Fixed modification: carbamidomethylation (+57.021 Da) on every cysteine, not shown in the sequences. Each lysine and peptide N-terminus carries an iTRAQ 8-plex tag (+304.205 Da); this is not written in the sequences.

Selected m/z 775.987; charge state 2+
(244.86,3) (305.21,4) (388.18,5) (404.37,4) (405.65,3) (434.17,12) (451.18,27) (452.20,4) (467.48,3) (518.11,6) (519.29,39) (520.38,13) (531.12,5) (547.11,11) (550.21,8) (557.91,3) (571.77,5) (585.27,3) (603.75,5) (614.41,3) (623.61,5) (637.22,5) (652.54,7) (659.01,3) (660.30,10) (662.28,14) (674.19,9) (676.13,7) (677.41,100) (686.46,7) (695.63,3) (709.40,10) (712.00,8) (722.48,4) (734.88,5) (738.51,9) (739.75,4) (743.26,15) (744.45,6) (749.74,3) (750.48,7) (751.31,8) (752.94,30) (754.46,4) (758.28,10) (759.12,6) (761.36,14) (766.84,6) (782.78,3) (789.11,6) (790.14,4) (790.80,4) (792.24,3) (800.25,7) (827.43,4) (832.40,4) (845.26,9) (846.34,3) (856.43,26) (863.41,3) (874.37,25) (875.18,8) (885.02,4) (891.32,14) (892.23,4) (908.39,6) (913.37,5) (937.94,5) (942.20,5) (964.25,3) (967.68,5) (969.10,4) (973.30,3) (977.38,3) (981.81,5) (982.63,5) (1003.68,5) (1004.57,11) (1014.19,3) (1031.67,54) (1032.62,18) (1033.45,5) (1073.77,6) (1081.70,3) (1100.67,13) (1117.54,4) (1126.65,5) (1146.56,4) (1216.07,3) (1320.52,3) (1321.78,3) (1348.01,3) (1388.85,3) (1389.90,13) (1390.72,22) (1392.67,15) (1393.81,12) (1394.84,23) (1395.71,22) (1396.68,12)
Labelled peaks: 451.18 y1 | 677.41 y3 | 891.32 y5 | 1004.57 y6 | 1117.54 y7 | 434.17 b1 | 547.11 b2 | 660.30 b3 | 761.36 b4 | 874.37 b5 | 1003.68 b6 | 743.26 b4-H2O | 856.43 b5-H2O | 519.29 a2 | 1100.67 b7 or y7-NH3 | 452.20 y1 iso1 | 744.45 b4-H2O iso1 | 875.18 b5 iso1 | 892.23 y5 iso1
Best candidate: ELLTIEPK (99%)
Modified residues: only the fixed ones
Theoretical neutral mass: 1549.9541 Da
Bonds covered: 7 of 7
Protein: Structural maintenance of chromosomes protein 2 (SMC2, P38989)
Measured neutral mass: 1549.959 Da

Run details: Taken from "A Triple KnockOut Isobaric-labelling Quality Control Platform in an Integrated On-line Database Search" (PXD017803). This one is from Saccharomyces cerevisiae. The protease here was trypsin. For these spectra the fragmentation method was CID. Fragment m/z values are accurate only to about 0.5.